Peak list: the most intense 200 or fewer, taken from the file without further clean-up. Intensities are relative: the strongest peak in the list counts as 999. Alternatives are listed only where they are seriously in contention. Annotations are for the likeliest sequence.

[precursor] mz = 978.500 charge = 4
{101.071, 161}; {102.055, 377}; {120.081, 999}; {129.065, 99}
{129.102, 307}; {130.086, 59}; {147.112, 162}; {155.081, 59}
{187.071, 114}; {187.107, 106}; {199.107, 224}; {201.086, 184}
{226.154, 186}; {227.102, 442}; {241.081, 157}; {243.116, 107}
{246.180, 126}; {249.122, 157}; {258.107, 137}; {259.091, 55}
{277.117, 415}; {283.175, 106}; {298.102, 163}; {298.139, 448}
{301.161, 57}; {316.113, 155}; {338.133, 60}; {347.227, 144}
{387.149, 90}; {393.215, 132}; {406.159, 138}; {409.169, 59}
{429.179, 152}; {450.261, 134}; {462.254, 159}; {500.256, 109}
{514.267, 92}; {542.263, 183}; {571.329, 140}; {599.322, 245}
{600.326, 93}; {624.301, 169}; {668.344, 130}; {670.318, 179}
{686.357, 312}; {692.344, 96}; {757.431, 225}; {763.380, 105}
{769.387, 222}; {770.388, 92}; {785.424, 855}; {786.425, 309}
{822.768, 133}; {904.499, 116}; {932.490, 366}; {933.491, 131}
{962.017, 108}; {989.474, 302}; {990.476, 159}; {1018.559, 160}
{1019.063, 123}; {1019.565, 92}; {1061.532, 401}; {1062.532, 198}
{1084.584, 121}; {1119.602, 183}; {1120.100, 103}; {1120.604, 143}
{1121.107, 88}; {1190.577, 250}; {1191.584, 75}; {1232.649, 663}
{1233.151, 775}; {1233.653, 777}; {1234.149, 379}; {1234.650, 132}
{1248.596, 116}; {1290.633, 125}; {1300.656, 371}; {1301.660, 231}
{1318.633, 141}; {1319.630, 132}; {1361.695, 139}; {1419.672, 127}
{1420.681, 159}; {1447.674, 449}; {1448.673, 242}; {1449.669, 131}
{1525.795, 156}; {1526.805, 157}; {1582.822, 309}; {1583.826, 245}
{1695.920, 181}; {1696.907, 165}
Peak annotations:
147.112	y1
246.180	y2
347.227	y3
462.254	y4
692.344	y6
763.380	y7
989.474	y9
1300.656	y12
1525.795	y14
1582.822	y15
1695.920	y16
962.017	y18^2
1018.559	y19^2
1119.602	y21^2
1232.649	y23^2
301.161	b3
500.256	b5
599.322	b6
686.357	b7
785.424	b8
393.215	b8^2
932.490	b9
1061.532	b10
1190.577	b11
624.301	b12^2
1318.633	b13
1447.674	b14
129.102	y1-H2O
130.086	y1-NH3
668.344	b7-H2O
571.329	a6
757.431	a8
904.499	a9
1290.633	a13
1419.672	a14
129.065	int(GA)
155.081	int(GP)
187.071	int(EG)
187.107	int(VS)
199.107	int(PT)
201.086	int(AE)
226.154	int(PK)
227.102	int(EP)
241.081	int(EE-H2O)
249.122	int(FE-CO)
258.107	int(EGA)
259.091	int(EE)
277.117	int(FE)
283.175	int(GPK)
298.102	int(EEG-H2O)
298.139	int(AEP)
316.113	int(EEG)
387.149	int(EEGA)
406.159	int(FEE)
429.179	int(PEAM)
542.263	int(PEAML)
670.318	int(PEAMLQ)
101.071	immonium Q
102.055	immonium E
120.081	immonium F
600.326	b6 13C
786.425	b8 13C
933.491	b9 13C
990.476	y9 13C
1019.063	y19^2 13C
1019.565	y19^2 13C2
1062.532	b10 13C
1120.100	y21^2 13C
1120.604	y21^2 13C2
1121.107	y21^2 13C3
1191.584	b11 13C
1233.151	y23^2 13C
1233.653	y23^2 13C2
1234.149	y23^2 13C3
1301.660	y12 13C
1319.630	b13 13C
1420.681	a14 13C
1448.673	b14 13C
1449.669	b14 13C2
1526.805	y14 13C
1583.826	y15 13C
Proposed peptide: SGRAQVSVFEEGAEPEAMLQVLGPKPTLPEATEDTVK (almost certain)
Share of listed intensity explained: 92%; Protein: Gelsolin (GSN, Q28372); Location: 202-238; Species: Equus caballus; Stretches of unproven order: S1-R3, A4-Q5, P15-E16, A17-M18, Q20-V21, P24-K25, P26-L28, P29-E30, T32-E33

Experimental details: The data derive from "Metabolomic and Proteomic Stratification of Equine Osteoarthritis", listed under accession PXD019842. organism=Equus caballus. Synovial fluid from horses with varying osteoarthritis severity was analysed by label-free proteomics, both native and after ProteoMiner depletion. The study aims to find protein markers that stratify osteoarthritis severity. Recorded for this sample: material: synovial fluid; extract: ProteoMiner depleted. For digestion, trypsin was used. Instrument = Q Exactive.